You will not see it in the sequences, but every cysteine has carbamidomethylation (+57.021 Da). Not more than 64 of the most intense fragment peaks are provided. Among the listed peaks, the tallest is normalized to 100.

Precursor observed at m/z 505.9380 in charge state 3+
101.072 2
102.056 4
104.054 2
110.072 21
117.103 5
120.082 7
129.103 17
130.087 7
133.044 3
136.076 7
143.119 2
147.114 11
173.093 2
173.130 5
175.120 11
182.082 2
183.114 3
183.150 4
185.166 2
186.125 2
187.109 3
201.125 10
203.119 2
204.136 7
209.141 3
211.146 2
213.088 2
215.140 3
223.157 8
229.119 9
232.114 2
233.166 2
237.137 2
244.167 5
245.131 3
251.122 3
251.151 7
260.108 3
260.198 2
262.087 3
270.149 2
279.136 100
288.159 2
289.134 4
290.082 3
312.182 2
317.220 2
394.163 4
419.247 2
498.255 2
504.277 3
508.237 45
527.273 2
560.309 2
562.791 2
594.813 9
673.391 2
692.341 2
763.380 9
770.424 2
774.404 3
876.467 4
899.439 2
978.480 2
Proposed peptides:
1. IDVPLEKDESKDK, probability 90%
Molecular formula: C65H110N16O25
Intensity explained: 18%
Bond coverage: 4 of 12
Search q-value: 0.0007
Observed mass: 1514.792 Da
Peak annotations:
- y1-H2O, 129.103
- y1, 147.114
- a2, 201.125
- y10²⁺, 594.813
- b2, 229.119
- y1-NH3, 130.087
- imm. E, 102.056
- y3-NH3²⁺, 187.109
- y8, 978.480

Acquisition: The material is from Candida albicans. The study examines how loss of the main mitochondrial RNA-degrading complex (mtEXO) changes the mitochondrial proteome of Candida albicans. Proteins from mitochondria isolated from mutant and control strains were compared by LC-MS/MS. Experimental condition: material: isolated mitochondria; extract: FASP trypsin digest. The protease here was trypsin. Recorded with HCD fragmentation (instrument: LTQ Orbitrap Elite).